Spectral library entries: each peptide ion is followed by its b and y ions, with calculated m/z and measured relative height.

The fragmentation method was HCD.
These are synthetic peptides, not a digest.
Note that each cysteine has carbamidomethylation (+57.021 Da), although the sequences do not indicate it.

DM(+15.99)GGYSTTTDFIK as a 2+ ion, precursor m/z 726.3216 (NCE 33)
1189.573/100 = y11 | 1132.552/29 = y10 | 1075.531/35 = y9 | 912.467/87 = y8 | 825.435/41 = y7 | 724.388/30 = y6 | 668.808/5 = y12^2 | 623.340/22 = y5 |
540.176/4 = b5 | 522.292/17 = y4 | 407.265/29 = y3 | 377.113/19 = b4 | 320.091/21 = b3 | 263.070/48 = b2 | 260.197/25 = y2 | 147.113/44 = y1

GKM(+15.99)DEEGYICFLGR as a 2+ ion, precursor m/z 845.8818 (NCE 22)
1459.623/16 = b12 | 1358.604/18 = y11 | 1243.578/34 = y10 | 1114.535/44 = y9 | 1039.440/52 = b9 | 985.492/100 = y8 | 817.371/41 = y13^2 | 765.408/60 = y6 |
753.324/51 = y12^2 | 706.271/48 = b6 | 652.324/97 = y5 | 577.229/44 = b5 | 492.293/32 = y4 | 448.186/51 = b4 | 345.224/13 = y3 | 333.159/12 = b3 |
232.140/72 = y2 | 186.124/38 = b2 | 175.119/9 = y1

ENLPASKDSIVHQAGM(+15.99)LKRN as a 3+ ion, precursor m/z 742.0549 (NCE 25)
1154.605/5 = b11 | 1070.552/3 = y9 | 1055.537/2 = b10 | 991.036/6 = y18^2 | 968.501/2 = b18^2 | 934.494/100 = y17^2 | 933.493/8 = y8 | 885.968/8 = y16^2 |
855.421/2 = b8 | 850.449/8 = y15^2 | 806.933/3 = y14^2 | 805.435/9 = y7 | 745.884/6 = b14^2 | 742.886/18 = y13^2 | 734.398/8 = y6 | 710.365/12 = b13^2 |
685.372/6 = y12^2 | 677.376/2 = y5 | 646.336/6 = b12^2 | 585.314/3 = y10^2 | 535.780/11 = y9^2 | 467.250/3 = y8^2 | 357.177/18 = b3 | 289.162/2 = y2 |
244.093/41 = b2 | 133.061/2 = y1

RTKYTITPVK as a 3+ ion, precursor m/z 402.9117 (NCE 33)
864.494/7 = b7 | 821.477/5 = y7 | 658.413/19 = y6 | 650.362/22 = b5 | 557.366/13 = y5 | 549.314/13 = b4 | 481.277/10 = b8^2 | 444.282/56 = y4 |
432.751/13 = b7^2 | 386.251/46 = b3 | 382.227/8 = b6^2 | 343.234/98 = y3 | 275.161/14 = b4^2 | 258.156/13 = b2 | 246.181/18 = y2 | 172.121/5 = y3^2 |
147.113/100 = y1

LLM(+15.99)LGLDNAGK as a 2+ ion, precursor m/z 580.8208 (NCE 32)
1047.550/4 = y10 | 934.466/44 = y9 | 787.431/70 = y8 | 674.347/100 = y7 | 617.325/16 = y6 | 544.316/3 = b5 | 524.279/12 = y10^2 | 504.241/21 = y5 |
487.295/2 = b4 | 467.737/25 = y9^2 | 389.214/22 = y4 | 374.211/47 = b3 | 275.171/10 = y3 | 227.175/38 = b2 | 204.134/14 = y2 | 147.113/6 = y1

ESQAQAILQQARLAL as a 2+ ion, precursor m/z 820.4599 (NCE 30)
1295.779/17 = y12 | 1224.742/34 = y11 | 1096.684/58 = y10 | 1025.647/45 = y9 | 969.500/7 = b9 | 912.562/100 = y8 | 799.478/41 = y7 | 728.357/15 = b7 |
671.420/27 = y6 | 615.273/24 = b6 | 544.236/9 = b5 | 543.361/12 = y5 | 472.324/18 = y4 | 416.178/14 = b4 | 345.140/16 = b3

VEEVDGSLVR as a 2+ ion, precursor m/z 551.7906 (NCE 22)
1003.505/9 = y9 | 928.462/2 = b9 | 874.463/91 = y8 | 829.394/1 = b8 | 745.420/39 = y7 | 716.310/1 = b7 | 646.352/60 = y6 | 572.256/10 = b5 |
531.325/25 = y5 | 502.256/12 = y9^2 | 474.303/4 = y4 | 457.229/19 = b4 | 437.735/9 = y8^2 | 387.271/5 = y3 | 373.214/1 = y7^2 | 358.161/45 = b3 |
323.680/1 = y6^2 | 274.187/5 = y2 | 229.118/100 = b2 | 175.119/7 = y1

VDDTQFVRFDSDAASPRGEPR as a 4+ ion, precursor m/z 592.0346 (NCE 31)
756.021/100 = y20^3 | 717.679/71 = y19^3 | 702.829/3 = y13^2 | 679.336/30 = y18^3 | 645.654/18 = y17^3 | 629.295/2 = y12^2 | 602.968/18 = y16^3 | 571.781/9 = y11^2 |
553.945/8 = y15^3 | 528.265/1 = y10^2 | 520.922/7 = y14^3 | 470.752/30 = y9^2 | 431.177/2 = b4 | 356.198/1 = y6^2 | 330.130/7 = b3 | 272.172/73 = y2 |
215.103/18 = b2 | 175.119/4 = y1

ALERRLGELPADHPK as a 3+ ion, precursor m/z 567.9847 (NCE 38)
729.894/12 = b13^2 | 664.341/3 = y6 | 661.365/100 = b12^2 | 626.373/2 = b5 | 603.851/4 = b11^2 | 568.333/8 = b10^2 | 519.806/4 = b9^2 | 463.264/10 = b8^2 |
381.224/3 = y3 | 332.674/2 = y6^2 | 313.690/1 = b5^2 | 244.166/39 = y2 | 185.128/1 = b2 | 147.113/12 = y1

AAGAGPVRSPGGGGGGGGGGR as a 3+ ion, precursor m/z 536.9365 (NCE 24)
769.383/3 = y20^2 | 767.416/3 = b9 | 733.864/52 = y19^2 | 705.353/12 = y18^2 | 669.835/100 = y17^2 | 641.324/65 = y16^2 | 631.291/3 = y9 | 592.798/3 = y15^2 |
574.269/3 = y8 | 543.263/6 = y14^2 | 518.270/3 = b13^2 | 517.248/6 = y7 | 460.226/4 = y6 | 421.697/6 = y12^2 | 403.205/4 = y5 | 328.162/12 = b5 |
271.140/11 = b4 | 200.103/18 = b3 | 143.081/9 = b2

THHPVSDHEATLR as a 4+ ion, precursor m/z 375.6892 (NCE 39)
928.448/17 = y8 | 841.416/7 = y7 | 774.353/3 = b7 | 726.389/23 = y6 | 589.330/63 = y5 | 514.262/7 = y9^2 | 464.728/17 = y8^2 | 460.288/100 = y4 |
421.214/7 = y11^3 | 389.251/50 = y3 | 387.680/7 = b7^2 | 376.173/63 = b3 | 363.698/37 = y6^2 | 330.167/3 = b6^2 | 288.203/23 = y2 | 239.114/93 = b2 |
188.590/7 = b3^2 | 175.119/83 = y1

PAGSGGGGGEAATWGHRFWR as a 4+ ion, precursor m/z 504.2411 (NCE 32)
851.403/2 = y16^2 | 798.338/2 = b11 | 765.871/5 = y13^2 | 737.360/7 = y12^2 | 727.301/17 = b10 | 708.850/16 = y11^2 | 644.328/100 = y10^2 | 608.810/81 = y9^2 |
598.258/9 = b9 | 573.291/54 = y8^2 | 541.237/5 = b8 | 522.767/24 = y7^2 | 508.267/3 = y3 | 484.215/6 = b7 | 429.728/13 = y6^2 | 427.194/10 = b6 |
382.530/2 = y8^3 | 370.172/2 = b5 | 313.151/1 = b4 | 226.119/7 = b3 | 181.103/2 = y2^2 | 175.119/15 = y1 | 169.097/7 = b2

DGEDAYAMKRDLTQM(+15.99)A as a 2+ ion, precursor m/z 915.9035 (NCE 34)
1365.610/8 = b12 | 1343.645/24 = y11 | 1252.526/18 = b11 | 1180.581/48 = y10 | 1137.499/8 = b10 | 1109.544/37 = y9 | 978.504/29 = y8 | 871.380/11 = b15^2 |
858.390/27 = y15^2 | 850.409/27 = y7 | 797.862/34 = b14^2 | 765.358/19 = y13^2 | 733.833/24 = b13^2 | 722.263/21 = b7 | 707.844/29 = y12^2 | 672.326/18 = y11^2 |
651.226/24 = b6 | 626.767/16 = b11^2 | 590.794/10 = y10^2 | 488.162/85 = b5 | 417.125/97 = b4 | 365.149/10 = y3 | 302.098/100 = b3 | 237.090/71 = y2 |
173.056/35 = b2

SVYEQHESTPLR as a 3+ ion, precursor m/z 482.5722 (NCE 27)
967.496/2 = y8 | 839.437/6 = y7 | 702.378/7 = y6 | 679.839/2 = y11^2 | 630.304/100 = y10^2 | 573.336/7 = y5 | 548.773/9 = y9^2 | 486.303/2 = y4 |
484.251/7 = y8^2 | 420.222/8 = y7^2 | 385.256/6 = y3 | 187.108/15 = b2 | 175.119/3 = y1